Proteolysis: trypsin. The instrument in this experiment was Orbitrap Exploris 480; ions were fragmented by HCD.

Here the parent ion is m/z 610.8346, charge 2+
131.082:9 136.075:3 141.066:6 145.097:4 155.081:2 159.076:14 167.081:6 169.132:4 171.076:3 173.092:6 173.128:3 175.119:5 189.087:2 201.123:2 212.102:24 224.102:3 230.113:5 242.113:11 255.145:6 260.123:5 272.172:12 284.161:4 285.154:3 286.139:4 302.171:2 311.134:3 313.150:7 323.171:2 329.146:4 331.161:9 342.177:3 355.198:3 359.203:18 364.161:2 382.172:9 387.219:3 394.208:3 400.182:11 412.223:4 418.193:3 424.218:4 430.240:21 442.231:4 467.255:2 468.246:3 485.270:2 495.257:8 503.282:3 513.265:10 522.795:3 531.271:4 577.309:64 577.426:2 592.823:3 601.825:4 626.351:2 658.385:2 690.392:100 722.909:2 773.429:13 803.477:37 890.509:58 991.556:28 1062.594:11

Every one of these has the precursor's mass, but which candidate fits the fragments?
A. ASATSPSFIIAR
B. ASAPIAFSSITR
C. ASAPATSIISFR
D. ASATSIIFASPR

Answer: D
The number of matched b and y ions is 9 for A, 5 for B, 5 for C and 15 for D.

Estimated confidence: 99%
Identified fragments: a2 at 131.08; b2-H2O at 141.07; internal-AT-CO at 145.10; internal-AT-H2O at 155.08; b2 at 159.08; internal-TS-H2O at 171.08; internal-AT at 173.09; internal-SI-CO at 173.13; y1 at 175.12; internal-TS at 189.09; internal-SI at 201.12; b3-H2O at 212.10; b3 at 230.11; internal-SAT-H2O at 242.11; y2-NH3 at 255.15; internal-SAT at 260.12; y2 at 272.17; internal-TSI-H2O at 284.16; internal-TSI at 302.17; b4-H2O at 313.15; b4 at 331.16; y3-NH3 at 342.18; y3 at 359.20; b5-H2O at 400.18; b5 at 418.19; y4 at 430.24; a6 at 503.28; b6-H2O at 513.27; y10-H2O^2 at 522.80; b6 at 531.27; y5 at 577.31; prec-H2O^2 at 601.83; b7-H2O at 626.35; y6 at 690.39; y7 at 803.48; y8 at 890.51; y9 at 991.56; y10 at 1062.59